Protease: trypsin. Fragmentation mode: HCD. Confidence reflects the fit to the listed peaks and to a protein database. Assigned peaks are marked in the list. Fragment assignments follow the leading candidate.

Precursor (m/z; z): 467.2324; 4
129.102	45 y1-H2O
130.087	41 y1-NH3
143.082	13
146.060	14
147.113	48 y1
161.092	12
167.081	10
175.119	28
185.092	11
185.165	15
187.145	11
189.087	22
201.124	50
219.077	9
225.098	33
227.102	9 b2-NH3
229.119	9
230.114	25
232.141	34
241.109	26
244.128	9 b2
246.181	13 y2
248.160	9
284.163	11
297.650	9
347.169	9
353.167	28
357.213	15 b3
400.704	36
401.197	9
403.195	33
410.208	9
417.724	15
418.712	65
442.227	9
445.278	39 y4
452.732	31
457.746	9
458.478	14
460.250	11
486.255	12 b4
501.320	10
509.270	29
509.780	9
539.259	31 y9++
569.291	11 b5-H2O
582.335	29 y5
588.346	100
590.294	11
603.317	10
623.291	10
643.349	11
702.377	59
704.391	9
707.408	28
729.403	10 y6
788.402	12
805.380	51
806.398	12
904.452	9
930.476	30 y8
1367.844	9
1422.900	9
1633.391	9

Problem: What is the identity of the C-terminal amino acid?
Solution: Lysine [K].

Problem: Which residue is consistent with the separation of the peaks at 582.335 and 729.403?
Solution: Gap of 147.068 observed, consistent with residue mass 147.068 for phenylalanine (F).

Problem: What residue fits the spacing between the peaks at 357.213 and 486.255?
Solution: Peak-to-peak difference 129.042; matches glutamate (E), residue mass 129.043.

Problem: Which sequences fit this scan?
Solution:
1) KDIETTTM[Oxidation]SNFHAQVK: 99%

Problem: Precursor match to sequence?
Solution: Calc. m/z 467.2320, error +0.8 ppm.

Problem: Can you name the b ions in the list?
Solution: b2, b3 and b4.